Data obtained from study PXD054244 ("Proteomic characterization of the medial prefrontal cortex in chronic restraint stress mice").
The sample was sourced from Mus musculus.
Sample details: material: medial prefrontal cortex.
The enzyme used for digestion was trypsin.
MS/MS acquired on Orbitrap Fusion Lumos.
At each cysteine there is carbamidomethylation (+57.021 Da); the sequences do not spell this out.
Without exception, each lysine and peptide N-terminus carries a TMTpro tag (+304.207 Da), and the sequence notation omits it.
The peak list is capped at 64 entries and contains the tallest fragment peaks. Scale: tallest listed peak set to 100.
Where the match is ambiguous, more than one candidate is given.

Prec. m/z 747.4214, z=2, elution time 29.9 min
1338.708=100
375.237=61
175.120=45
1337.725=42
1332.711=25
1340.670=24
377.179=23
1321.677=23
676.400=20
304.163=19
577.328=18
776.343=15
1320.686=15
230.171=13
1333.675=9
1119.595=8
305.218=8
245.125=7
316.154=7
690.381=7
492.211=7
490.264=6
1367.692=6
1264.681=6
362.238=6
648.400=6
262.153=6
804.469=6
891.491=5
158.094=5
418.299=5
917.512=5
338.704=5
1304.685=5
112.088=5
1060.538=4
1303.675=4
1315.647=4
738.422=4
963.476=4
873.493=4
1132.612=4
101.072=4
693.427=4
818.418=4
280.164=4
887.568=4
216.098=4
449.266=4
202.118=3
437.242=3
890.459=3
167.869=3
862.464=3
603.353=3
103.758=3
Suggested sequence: GSQVQSLDLSR - 0.99
Monoisotopic mass: 1492.8170 Da | Explained intensity: 39% | Bond coverage: 10 of 10 | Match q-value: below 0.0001 | Protein's organism: Mus musculus | Neutral mass: 1492.828 Da | Residues whose order the peaks leave open: none
Explained peaks: y1 +R at 175.120, y2 +S at 262.153, y3 +L at 375.237, y4 +D at 490.264, y5 +L at 603.353, y6 +S at 690.381, y8 +VQ at 917.512, y10 +SQ at 1132.612, b1 +G at 362.238, b2 +S at 449.266, b3 +Q at 577.328, b4 +V at 676.400, b5 +Q at 804.469, b6 +S at 891.491, b8 +LD at 1119.595, y1-NH3 at 158.094, y2-NH3 at 245.125, b6-H2O at 873.493, a4 at 648.400, prec-H2O++ at 738.422, int SLD at 316.154, imm Q at 101.072, imm R-NH3 at 112.088, cleaved tag at 305.218